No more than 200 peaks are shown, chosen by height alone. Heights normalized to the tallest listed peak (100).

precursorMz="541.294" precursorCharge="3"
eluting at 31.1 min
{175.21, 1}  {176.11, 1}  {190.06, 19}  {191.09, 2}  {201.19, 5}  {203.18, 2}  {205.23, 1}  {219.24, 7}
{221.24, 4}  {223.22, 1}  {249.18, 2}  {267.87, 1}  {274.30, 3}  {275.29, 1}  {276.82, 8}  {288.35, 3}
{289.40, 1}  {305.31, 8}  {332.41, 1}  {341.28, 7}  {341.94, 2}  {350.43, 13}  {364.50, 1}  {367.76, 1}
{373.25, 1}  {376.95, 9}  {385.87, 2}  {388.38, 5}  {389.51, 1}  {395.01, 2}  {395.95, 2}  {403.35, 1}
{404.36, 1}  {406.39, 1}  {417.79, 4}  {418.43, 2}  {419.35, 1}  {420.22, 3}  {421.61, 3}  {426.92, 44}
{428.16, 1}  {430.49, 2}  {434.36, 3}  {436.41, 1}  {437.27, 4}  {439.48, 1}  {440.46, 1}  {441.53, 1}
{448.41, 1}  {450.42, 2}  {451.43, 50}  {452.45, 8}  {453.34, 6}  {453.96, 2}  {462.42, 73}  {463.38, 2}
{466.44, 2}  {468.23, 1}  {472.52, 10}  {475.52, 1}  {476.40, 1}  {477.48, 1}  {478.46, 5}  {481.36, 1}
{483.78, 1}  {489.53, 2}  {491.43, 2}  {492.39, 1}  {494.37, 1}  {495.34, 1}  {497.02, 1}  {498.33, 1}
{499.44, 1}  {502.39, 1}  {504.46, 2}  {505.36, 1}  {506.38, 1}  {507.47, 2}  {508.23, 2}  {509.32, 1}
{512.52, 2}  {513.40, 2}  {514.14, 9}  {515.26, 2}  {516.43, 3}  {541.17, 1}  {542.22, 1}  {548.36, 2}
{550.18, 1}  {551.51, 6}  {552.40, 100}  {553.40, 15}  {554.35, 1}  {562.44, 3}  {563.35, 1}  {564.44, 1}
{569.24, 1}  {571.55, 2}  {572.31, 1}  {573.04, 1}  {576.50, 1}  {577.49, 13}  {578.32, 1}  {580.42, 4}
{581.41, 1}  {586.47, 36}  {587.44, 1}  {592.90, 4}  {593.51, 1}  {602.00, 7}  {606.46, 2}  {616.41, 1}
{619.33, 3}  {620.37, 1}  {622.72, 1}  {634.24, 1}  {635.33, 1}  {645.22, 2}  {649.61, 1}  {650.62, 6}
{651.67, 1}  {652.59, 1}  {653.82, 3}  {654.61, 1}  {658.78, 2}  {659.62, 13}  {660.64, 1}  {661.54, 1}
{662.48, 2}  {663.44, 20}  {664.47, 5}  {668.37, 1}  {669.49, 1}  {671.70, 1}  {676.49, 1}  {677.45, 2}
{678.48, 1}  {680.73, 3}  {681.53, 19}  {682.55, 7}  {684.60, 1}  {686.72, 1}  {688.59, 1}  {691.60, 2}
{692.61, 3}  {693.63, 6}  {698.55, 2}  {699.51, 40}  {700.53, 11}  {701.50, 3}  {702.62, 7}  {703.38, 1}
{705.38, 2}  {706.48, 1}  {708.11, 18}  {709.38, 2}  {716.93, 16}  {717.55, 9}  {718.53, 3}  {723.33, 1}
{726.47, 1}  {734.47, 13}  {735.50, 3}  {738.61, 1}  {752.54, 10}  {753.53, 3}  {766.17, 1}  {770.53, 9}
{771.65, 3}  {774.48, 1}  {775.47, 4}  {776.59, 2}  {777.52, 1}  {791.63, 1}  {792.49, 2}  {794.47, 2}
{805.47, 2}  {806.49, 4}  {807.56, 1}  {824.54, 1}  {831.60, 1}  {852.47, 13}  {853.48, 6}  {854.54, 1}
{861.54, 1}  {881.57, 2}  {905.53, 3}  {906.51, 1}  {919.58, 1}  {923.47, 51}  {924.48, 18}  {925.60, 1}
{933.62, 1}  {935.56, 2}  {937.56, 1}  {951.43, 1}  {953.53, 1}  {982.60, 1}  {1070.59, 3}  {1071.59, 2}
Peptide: [Acetyl]-M[Oxidation]DDK[iTRAQ8plex]AFTK[iTRAQ8plex]
Reliability: firm, 99%
Chemical formula: C57[13C]14H116N16[15N]2O22S
Calculated monoisotopic mass: 1620.8643 Da
Backbone bonds with an ion: 7 of 7
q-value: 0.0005
Protein: Serine/threonine-protein phosphatase 2A catalytic subunit beta isoform (Ppp2cb, P62716)
Observed mass: 1620.860 Da
Order not fixed by the main ion series: none
Interpreted peaks:
451.43  y1
552.40  y2
276.82  y2 2+
699.51  y3
350.43  y3 2+
770.53  y4
602.00  y5 2+
659.62  y6 2+
716.93  y7 2+
190.06  b1
420.22  b3
852.47  b4
426.92  b4 2+
923.47  b5
462.42  b5 2+
1070.59  b6
586.47  b7 2+
681.53  y3-H2O
752.54  y4-H2O
376.95  y4-H2O 2+
708.11  y7-H2O 2+
577.49  b7-H2O 2+
452.45  y1 M+1
553.40  y2 M+1
700.53  y3 M+1
771.65  y4 M+1
853.48  b4 M+1
924.48  b5 M+1
1071.59  b6 M+1

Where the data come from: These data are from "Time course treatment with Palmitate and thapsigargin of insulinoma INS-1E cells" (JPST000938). Sample origin: Rattus rattus. Recorded for this sample: material: INS-1E insulinoma cells; strain: INS-1E. Proteolytic enzyme: trypsin. Instrument: LTQ Orbitrap Velos, CID. Expect fragment mass errors of up to 0.5 m/z.